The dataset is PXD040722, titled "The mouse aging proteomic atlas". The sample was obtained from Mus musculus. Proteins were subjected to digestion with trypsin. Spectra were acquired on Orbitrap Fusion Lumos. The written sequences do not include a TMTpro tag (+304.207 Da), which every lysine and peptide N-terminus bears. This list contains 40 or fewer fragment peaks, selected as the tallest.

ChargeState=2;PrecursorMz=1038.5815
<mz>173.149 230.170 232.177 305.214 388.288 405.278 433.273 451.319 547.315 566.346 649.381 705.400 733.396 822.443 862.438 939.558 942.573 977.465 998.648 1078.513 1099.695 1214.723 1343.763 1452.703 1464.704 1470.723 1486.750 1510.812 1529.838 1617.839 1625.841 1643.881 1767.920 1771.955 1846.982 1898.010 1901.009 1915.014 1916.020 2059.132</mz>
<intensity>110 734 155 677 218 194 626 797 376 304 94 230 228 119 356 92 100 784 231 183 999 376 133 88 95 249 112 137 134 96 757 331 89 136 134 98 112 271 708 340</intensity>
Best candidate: QNWEDTKDK (firm, 99%)
Modified residues: only the fixed ones | Chemical formula: C73[13C]21H149N17[15N]6O28 | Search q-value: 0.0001
Annotated peaks: 305.214 [intact tag] | 405.278 [a1] | 433.273 [b1] | 451.319 [y1] | 547.315 [b2] | 566.346 [y2] | 649.381 [internal DTK] | 705.400 [a3] | 733.396 [b3] | 822.443 [y8^2] | 862.438 [b4] | 977.465 [b5] | 998.648 [y3] | 1078.513 [b6] | 1099.695 [y4] | 1214.723 [y5] | 1343.763 [y6] | 1510.812 [b7] | 1529.838 [y7] | 1625.841 [b8] | 1643.881 [y8]